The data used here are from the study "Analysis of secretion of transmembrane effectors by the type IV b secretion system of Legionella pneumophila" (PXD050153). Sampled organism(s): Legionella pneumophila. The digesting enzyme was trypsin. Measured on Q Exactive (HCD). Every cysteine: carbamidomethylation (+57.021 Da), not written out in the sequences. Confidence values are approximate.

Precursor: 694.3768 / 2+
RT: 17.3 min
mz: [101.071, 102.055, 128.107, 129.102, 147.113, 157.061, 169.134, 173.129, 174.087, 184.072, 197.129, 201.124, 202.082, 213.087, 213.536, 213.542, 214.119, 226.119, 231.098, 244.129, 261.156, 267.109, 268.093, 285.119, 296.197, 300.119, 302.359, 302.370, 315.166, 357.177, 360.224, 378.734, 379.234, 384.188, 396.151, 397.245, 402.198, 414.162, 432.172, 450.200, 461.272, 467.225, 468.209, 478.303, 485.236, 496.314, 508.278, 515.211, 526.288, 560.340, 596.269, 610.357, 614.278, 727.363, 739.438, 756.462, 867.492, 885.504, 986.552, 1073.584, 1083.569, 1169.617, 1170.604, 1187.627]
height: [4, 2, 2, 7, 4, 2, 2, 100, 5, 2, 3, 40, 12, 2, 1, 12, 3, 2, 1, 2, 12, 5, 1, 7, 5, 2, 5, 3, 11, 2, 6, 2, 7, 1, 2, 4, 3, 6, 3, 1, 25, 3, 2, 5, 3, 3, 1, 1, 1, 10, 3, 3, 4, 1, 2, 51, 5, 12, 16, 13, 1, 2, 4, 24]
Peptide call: TVNSTEPVVTVNK [near certain]
Formula: C59H102N16O22
Mass error: +2.6 ppm
Matched intensity: 83%
Measured neutral mass: 1386.739 Da
Order not shown by the fragments: T1-V2, P7-V8
Peaks accounted for:
- 147.113: y1
- 261.156: y2
- 360.224: y3
- 461.272: y4
- 560.340: y5
- 756.462: y7
- 378.734: y7²⁺
- 885.504: y8
- 986.552: y9
- 1073.584: y10
- 1187.627: y11
- 201.124: b2
- 315.166: b3
- 402.198: b4
- 129.102: y1-H2O
- 244.129: y2-NH3
- 739.438: y7-NH3
- 867.492: y8-H2O
- 1169.617: y11-H2O
- 1170.604: y11-NH3
- 384.188: b4-H2O
- 485.236: b5-H2O
- 614.278: b6-H2O
- 173.129: a2
- 169.134: int PV-CO
- 174.087: int NS-CO
- 184.072: int NS-H2O
- 197.129: int PV
- 202.082: int NS
- 213.087: int TE-H2O
- 214.119: int VN
- 231.098: int TE
- 296.197: int PVV
- 397.245: int PVVT
- 432.172: int NSTE
- 496.314: int PVVTV
- 610.357: int PVVTVN
- 102.055: immonium E